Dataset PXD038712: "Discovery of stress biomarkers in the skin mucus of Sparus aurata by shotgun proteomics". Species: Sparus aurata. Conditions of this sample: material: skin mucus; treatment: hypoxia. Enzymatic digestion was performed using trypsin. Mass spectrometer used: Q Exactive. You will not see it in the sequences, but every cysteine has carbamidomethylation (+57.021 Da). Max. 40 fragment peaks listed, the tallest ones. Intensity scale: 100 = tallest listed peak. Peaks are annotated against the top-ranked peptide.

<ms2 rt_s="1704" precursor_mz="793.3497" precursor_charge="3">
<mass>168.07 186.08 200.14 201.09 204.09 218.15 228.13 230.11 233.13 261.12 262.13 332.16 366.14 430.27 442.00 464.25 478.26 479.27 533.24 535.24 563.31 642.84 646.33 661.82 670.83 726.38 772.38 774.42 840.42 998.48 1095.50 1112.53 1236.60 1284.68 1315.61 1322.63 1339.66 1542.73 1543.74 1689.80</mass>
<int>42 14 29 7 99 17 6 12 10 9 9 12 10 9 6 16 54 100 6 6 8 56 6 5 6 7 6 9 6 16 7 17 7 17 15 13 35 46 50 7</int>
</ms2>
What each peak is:
204.09 HexNAc
1543.74 Y1 13C
1542.73 Y1
168.07 HexNAc-2H2O
1339.66 Y0
200.14 a2
1112.53 y10
464.25 y4
998.48 y9
186.08 HexNAc-H2O
366.14 HexHexNAc
563.31 y5
1095.50 y10-NH3
726.38 y6
228.13 b2
840.42 y7
Plausible peptides:
* NINGTNYVSTTR carrying about 1038 Da of N-glycan of unsettled composition | good
Precursor neutral mass: 2377.027 Da